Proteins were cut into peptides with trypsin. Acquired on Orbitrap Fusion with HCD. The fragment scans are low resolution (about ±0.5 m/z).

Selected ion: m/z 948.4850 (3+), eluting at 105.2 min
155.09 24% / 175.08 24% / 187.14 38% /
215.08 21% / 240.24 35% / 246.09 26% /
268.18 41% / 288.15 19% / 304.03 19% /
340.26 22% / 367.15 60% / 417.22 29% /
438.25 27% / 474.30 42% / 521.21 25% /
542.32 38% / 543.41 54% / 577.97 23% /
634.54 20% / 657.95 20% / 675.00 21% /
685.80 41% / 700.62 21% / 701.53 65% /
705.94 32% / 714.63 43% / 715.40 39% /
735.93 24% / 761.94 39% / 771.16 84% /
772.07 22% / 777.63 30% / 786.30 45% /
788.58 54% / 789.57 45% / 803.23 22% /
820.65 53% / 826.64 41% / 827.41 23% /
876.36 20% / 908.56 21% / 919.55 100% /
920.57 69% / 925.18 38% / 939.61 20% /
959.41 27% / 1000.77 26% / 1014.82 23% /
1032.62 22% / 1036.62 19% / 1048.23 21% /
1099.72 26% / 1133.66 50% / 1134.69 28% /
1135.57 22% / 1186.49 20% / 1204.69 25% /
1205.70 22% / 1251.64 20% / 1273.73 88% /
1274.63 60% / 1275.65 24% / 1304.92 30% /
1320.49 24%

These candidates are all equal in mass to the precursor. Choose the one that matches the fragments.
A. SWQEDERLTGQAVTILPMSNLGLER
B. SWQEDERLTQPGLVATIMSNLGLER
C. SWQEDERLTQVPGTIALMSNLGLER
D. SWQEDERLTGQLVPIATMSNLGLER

Candidate B, SWQEDERLTQPGLVATIMSNLGLER. The b and y ions that match come to 8 for A, 17 for B, 12 for C and 12 for D.

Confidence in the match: 99%
Peak identities: 175.08 y1; 417.22 y3; 474.30 y4; 701.53 y6; 788.58 y7; 919.55 y8; 1032.62 y9; 1133.66 y10; 1204.69 y11; 786.30 y15++; 1099.72 y20++; 1273.73 b10; 714.63 b12++; 771.16 b13++; 820.65 b14++; 761.94 b13-H2O++; 920.57 y8 M+1; 1134.69 y10 M+1; 1205.70 y11 M+1; 1274.63 b10 M+1